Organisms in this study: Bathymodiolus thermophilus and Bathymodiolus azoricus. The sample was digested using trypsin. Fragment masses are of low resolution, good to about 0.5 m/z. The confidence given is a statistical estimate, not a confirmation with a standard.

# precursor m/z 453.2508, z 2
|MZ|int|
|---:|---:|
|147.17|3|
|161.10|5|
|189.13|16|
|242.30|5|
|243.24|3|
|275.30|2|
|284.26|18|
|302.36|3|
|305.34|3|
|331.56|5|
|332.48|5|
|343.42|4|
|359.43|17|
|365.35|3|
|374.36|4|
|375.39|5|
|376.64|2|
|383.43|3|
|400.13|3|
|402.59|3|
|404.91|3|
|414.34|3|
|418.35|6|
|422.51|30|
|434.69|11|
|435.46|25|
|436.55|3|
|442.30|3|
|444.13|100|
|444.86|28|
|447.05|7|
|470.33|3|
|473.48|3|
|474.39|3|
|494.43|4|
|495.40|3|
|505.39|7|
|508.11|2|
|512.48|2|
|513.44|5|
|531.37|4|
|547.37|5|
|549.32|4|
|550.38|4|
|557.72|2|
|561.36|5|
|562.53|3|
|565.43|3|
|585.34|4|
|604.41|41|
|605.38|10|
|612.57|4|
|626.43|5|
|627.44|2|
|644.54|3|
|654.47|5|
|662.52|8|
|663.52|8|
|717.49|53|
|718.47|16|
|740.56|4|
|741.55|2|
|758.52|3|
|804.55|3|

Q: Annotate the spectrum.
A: 147.17: y1 | 161.10: a2 | 189.13: b2 | 284.26: b3-H2O | 302.36: b3 | 359.43: y7²⁺ | 418.35: y4 | 444.13: p-H2O²⁺ | 470.33: b5-H2O | 604.41: y6 | 605.38: y6+i | 717.49: y7 | 718.47: y7+i | 804.55: y8

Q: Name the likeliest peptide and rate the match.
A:
#1 TSLGESIAK, 99%

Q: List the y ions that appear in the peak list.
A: y1, y4, y6, y7 and y8.